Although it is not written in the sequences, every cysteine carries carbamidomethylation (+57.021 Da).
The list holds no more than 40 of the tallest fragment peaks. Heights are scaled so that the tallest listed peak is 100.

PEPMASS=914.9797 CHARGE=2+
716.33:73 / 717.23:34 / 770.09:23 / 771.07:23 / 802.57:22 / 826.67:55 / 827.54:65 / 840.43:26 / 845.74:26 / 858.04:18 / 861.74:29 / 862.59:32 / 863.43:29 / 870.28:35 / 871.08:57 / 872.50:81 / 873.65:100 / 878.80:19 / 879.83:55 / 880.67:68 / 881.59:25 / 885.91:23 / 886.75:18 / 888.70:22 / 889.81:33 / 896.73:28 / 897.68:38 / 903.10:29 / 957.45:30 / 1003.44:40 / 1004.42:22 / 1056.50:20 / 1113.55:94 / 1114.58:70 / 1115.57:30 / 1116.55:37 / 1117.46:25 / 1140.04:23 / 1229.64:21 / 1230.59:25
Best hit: AVDQSVLLMRPEAELSA, probability 99%
Modified residues: none
Molecular formula: C78H133N21O27S
Mass error: +2.6 ppm
Matched intensity: 35%
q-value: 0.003
Measured neutral mass: 1827.945 Da
Labelled peaks: y(7) 716.33; y(7) M+1 717.23; y(8) 872.50; b(9) 957.45; y(9) 1003.44; y(9) M+1 1004.42; b(10) 1113.55; b(10) M+1 1114.58; y(10) 1116.55; y(10) M+1 1117.46; y(11) 1229.64

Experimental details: The sample was taken from Mus musculus. Sample conditions: material: pulmonary artery smooth muscle cells; genotype: BMPR2 mutant, PERK conditional knockout; treatment: hypoxia. Peptides were generated by digestion with trypsin. MS/MS acquired on Orbitrap Fusion ETD. MS2 resolution: low (0.5 m/z tolerance).